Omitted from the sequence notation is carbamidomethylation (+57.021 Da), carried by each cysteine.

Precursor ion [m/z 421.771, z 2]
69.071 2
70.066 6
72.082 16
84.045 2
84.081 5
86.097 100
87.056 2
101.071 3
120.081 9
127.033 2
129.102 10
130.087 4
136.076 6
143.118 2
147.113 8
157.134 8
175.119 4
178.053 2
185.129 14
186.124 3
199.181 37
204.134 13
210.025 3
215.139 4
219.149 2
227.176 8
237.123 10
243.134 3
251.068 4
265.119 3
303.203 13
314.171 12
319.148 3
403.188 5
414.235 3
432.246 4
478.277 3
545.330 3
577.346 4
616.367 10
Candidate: LIALEVGK (confidence 0.99)
Modified residues: none
Formula: C39H71N9O11
Theoretical neutral mass: 841.5273 Da
Share of listed intensity explained: 79%
Ion assignments: 72.08 imm(V), 84.05 imm(E-H2O), 84.08 imm(K-NH3), 86.10 imm(L/I), 129.10 y1-H2O, 130.09 y1-NH3, 147.11 y1, 157.13 internal IA-CO, 185.13 internal IA, 186.12 y2-H2O, 199.18 a2, 204.13 y2, 215.14 internal LE-CO, 227.18 b2, 243.13 internal LE, 303.20 y3, 314.17 internal ALE, 414.24 y4-H2O, 432.25 y4, 545.33 y5, 616.37 y6

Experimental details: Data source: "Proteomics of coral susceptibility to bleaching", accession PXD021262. Recorded for this sample: organism: Montipora capitata; material: coral tissue and skeletal matrix. The protease used was trypsin. Acquisition details: instrument Q Exactive, fragmentation HCD.